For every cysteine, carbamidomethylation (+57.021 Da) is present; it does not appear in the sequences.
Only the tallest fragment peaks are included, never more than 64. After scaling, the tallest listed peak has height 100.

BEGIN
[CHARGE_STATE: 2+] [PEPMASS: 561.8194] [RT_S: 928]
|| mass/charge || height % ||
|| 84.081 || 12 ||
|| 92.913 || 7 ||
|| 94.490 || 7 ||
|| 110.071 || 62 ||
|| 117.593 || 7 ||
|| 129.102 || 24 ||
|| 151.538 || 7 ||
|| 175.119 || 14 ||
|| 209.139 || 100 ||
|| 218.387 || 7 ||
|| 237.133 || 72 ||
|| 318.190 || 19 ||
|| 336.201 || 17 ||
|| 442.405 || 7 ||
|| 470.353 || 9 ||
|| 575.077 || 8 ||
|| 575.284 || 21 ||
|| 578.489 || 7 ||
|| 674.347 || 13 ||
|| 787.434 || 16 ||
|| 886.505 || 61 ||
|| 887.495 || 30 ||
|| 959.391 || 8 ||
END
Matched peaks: y1 175.119, y7 575.284, y8 674.347, y9 787.434, y10 886.505, b2 237.133, b3 336.201, b3-H2O 318.190, a2 209.139, H immonium 110.071
Candidate sequences:
#1 HVVIVGSGGAAR [probable]
Elemental formula: C48H83N17O14
Precursor mass error: -5.6 ppm
Bonds covered: 5 of 11
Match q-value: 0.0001
Precursor neutral mass: 1121.624 Da
Order not shown by the fragments: H1-V2, G6-A11

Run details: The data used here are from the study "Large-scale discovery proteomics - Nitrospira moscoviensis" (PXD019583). Species sampled: Nitrospira moscoviensis. Recorded for this sample: run type: fraction series; strain: M-1; genome: NZ_CP011801.1; material: cells; medium: NOB mineral salts medium with nitrite; setting: membrane bioreactor, steady state; extract: soluble protein fraction, high pH reversed-phase fractionated; fraction: high pH fraction 4. Cleavage enzyme: trypsin. Spectra were acquired on Q Exactive.